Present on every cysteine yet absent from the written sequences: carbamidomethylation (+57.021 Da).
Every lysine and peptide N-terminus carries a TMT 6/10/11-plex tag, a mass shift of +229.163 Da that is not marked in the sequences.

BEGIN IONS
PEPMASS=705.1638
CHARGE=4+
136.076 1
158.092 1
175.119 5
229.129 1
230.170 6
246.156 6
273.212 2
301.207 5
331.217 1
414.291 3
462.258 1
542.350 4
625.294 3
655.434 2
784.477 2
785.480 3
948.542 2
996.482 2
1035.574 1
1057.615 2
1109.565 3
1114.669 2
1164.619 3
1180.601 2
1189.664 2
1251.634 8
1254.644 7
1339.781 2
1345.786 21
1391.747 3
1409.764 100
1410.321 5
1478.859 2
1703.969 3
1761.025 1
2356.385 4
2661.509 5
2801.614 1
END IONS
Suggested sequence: TMPPTKPQPPARPPPPVLPANR (0.90)
Modified residues: only the fixed ones; Precursor error: +0.3 ppm; Matched intensity: 14%; Bonds covered: 7 of 21; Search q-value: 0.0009; Source protein: Programmed cell death 6-interacting protein (PDCD6IP, Q8WUM4); Order not fixed by the main ion series: P3-K6, P7-Q8, P9-R12, P13-L18, P19-N21
Ions assigned: 158.092 -> y1-NH3 | 175.119 -> y1 | 229.129 -> y4++ | 230.170 -> whole tag | 331.217 -> b1 | 462.258 -> b2 | 1057.615 -> y10 | 1114.669 -> b6 | 1339.781 -> b8 | 1478.859 -> y14 | 1703.969 -> y16 | 1761.025 -> b12 | 2356.385 -> y20

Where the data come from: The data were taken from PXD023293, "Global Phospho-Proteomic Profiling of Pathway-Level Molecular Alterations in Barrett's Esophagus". Species: Homo sapiens. Conditions of this sample: material: esophageal biopsy; multiplexed: Barrett's esophagus, paired adjacent normal and non-Barrett's control biopsies. Proteolysis: trypsin. Note that the instrument was Q Exactive HF-X. The peak lists were processed by MaxQuant, which moves fragments of known charge to their 1+ m/z.